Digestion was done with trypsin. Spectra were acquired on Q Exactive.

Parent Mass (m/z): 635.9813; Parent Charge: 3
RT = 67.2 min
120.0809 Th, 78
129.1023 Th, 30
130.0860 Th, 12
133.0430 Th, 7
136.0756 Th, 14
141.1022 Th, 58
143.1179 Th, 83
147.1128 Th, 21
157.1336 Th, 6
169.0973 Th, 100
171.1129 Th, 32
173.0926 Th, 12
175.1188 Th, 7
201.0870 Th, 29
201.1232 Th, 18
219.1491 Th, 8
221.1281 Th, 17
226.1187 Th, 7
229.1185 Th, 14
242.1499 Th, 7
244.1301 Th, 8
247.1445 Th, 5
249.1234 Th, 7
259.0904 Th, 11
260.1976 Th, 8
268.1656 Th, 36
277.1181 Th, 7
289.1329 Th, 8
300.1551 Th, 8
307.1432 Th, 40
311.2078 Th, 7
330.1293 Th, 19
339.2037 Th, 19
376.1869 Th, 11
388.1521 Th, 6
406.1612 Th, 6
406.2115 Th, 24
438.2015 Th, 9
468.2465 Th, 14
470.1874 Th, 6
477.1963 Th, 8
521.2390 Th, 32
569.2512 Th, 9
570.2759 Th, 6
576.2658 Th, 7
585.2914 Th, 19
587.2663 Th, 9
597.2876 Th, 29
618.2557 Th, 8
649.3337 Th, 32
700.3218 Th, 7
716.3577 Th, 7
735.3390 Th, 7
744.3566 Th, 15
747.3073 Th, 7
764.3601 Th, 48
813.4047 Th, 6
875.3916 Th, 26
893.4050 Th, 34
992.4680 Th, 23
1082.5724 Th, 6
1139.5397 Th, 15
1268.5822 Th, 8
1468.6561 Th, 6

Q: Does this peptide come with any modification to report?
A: Yes. Present: carbamidomethylation on C16.

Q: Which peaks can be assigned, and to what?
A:
| m/z | ion |
|---|---|
| 147.1128 | y1 |
| 307.1432 | y2 |
| 406.2115 | y3 |
| 521.2390 | y4 |
| 649.3337 | y5 |
| 764.3601 | y6 |
| 893.4050 | y7 |
| 992.4680 | y8 |
| 1139.5397 | y9 |
| 570.2759 | y9(2+) |
| 1268.5822 | y10 |
| 1468.6561 | y12 |
| 171.1129 | b2 |
| 268.1656 | b3 |
| 339.2037 | b4 |
| 129.1023 | y1-H2O |
| 130.0860 | y1-NH3 |
| 289.1329 | y2-H2O |
| 875.3916 | y7-H2O |
| 438.2015 | y7-H2O(2+) |
| 143.1179 | a2 |
| 311.2078 | a4 |
| 141.1022 | internal-PA-CO |
| 169.0973 | internal-PA |
| 173.0926 | internal-AE-CO |
| 201.0870 | internal-AE |
| 201.1232 | internal-VE-CO |
| 219.1491 | internal-FV-CO |
| 229.1185 | internal-VE |
| 242.1499 | internal-AVA |
| 244.1301 | internal-DK |
| 247.1445 | internal-FV |
| 249.1234 | internal-EF-CO |
| 259.0904 | internal-EE |
| 277.1181 | internal-EF |
| 300.1551 | internal-VAE |
| 330.1293 | internal-AEE |
| 376.1869 | internal-EFV |
| 388.1521 | internal-EEF-H2O |
| 406.1612 | internal-EEF |
| 468.2465 | internal-PAVAE |
| 477.1963 | internal-AEEF |
| 597.2876 | internal-PAVAEE |
| 120.0809 | imm(F) |
| 133.0430 | imm(C(cam)) |

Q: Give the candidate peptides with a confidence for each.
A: GLPAVAEEFVEDKDVC(cam)K (almost certain, 99%)